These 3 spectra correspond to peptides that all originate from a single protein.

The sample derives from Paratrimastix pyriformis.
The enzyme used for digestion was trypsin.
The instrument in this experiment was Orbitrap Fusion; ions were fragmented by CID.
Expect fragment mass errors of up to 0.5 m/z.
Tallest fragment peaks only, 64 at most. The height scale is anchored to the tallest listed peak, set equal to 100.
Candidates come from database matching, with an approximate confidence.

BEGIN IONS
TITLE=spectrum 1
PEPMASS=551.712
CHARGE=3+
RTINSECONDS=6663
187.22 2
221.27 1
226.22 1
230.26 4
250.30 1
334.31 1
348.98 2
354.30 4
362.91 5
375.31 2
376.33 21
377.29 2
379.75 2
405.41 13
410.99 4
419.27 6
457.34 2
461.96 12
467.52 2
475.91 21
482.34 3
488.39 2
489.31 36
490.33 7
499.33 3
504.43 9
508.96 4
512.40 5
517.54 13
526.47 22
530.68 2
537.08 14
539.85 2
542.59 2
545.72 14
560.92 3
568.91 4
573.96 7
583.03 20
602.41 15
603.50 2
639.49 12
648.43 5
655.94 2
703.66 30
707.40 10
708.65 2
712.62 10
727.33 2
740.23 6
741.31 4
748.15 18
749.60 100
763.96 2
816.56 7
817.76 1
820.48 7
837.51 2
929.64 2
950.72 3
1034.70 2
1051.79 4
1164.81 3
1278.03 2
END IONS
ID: (+229.16)-LRPQILTILK(+229.16) - almost certain, 99%
Assignments: 362.91 b(4)^2 | 376.33 y(1) | 377.29 y(1) iso1 | 419.27 b(5)^2 | 475.91 b(6)^2 | 482.34 b(2)-NH3 | 489.31 y(2) | 490.33 y(2) iso1 | 499.33 b(2) | 517.54 b(7)-H2O^2 | 526.47 b(7)^2 | 545.72 prec-H2O^3 | 568.91 y(8)-H2O^2 | 573.96 b(8)-H2O^2 | 583.03 b(8)^2 | 602.41 y(3) | 603.50 y(3) iso1 | 639.49 b(9)^2 | 703.66 y(4) | 707.40 b(4)-NH3 | 816.56 y(5) | 820.48 b(5)-NH3 | 837.51 b(5) | 929.64 y(6) | 950.72 b(6) | 1051.79 b(7) | 1164.81 b(8)

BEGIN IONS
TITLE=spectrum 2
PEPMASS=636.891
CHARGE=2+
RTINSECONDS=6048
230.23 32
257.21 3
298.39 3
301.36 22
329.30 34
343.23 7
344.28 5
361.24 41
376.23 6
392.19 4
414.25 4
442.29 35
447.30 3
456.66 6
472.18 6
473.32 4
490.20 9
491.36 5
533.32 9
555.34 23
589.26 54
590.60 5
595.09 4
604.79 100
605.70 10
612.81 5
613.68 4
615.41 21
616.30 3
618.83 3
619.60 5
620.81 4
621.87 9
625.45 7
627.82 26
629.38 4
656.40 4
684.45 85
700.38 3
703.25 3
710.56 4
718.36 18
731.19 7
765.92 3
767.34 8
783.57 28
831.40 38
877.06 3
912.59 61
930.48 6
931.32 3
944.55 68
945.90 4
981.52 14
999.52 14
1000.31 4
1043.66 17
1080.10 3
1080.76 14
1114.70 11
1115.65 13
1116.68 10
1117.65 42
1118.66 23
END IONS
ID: (+229.16)-VILEVESVR - almost certain, 99%
Assignments: 257.21 y(2)-NH3 | 301.36 a(1) | 329.30 b(1) | 343.23 y(3)-H2O | 361.24 y(3) | 414.25 a(2) | 442.29 b(2) | 472.18 y(4)-H2O | 490.20 y(4) | 555.34 b(3) | 589.26 y(5) | 627.82 prec-H2O^2 | 684.45 b(4) | 700.38 y(6)-H2O | 718.36 y(6) | 783.57 b(5) | 831.40 y(7) | 912.59 b(6) | 944.55 y(8) | 981.52 b(7)-H2O | 999.52 b(7) | 1080.76 b(8)-H2O

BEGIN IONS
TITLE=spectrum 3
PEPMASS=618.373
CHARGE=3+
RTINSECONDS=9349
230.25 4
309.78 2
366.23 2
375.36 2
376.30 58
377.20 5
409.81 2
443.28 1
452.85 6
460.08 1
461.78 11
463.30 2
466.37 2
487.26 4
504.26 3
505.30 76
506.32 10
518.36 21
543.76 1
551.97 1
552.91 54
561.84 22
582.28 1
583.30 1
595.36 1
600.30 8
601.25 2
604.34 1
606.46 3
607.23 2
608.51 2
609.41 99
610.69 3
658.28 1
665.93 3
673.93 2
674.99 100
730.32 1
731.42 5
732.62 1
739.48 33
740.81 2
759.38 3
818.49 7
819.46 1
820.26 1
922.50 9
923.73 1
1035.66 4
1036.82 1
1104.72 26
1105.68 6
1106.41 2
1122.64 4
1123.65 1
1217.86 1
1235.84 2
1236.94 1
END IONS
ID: (+229.16)-TIVDTYLSIIEK(+229.16) - almost certain, 99%
Assignments: 376.30 y(1) | 377.20 y(1) iso1 | 452.85 b(6)-H2O^2 | 461.78 b(6)^2 | 487.26 y(2)-H2O | 505.30 y(2) | 506.32 y(2) iso1 | 518.36 b(7)^2 | 552.91 b(8)-H2O^2 | 561.84 b(8)^2 | 600.30 y(3)-H2O | 601.25 y(3)-H2O iso1 | 609.41 b(9)-H2O^2 | 665.93 b(10)-H2O^2 | 674.99 b(10)^2 | 739.48 b(11)^2 | 759.38 b(5) | 818.49 y(5) | 819.46 y(5) iso1 | 922.50 b(6) | 1035.66 b(7) | 1036.82 b(7) iso1 | 1104.72 b(8)-H2O | 1105.68 b(8)-H2O iso1 | 1122.64 b(8) | 1123.65 b(8) iso1 | 1235.84 b(9) | 1236.94 b(9) iso1

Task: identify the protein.
Coatomer subunit gamma (PAPYR_2264, A0ABQ8UPY7).

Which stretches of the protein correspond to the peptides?
TIVDTYLSIIEK (494-505), VILEVESVR (589-597), LRPQILTILK (614-623).

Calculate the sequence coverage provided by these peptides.
In residues: 31 of 1022, or 3%.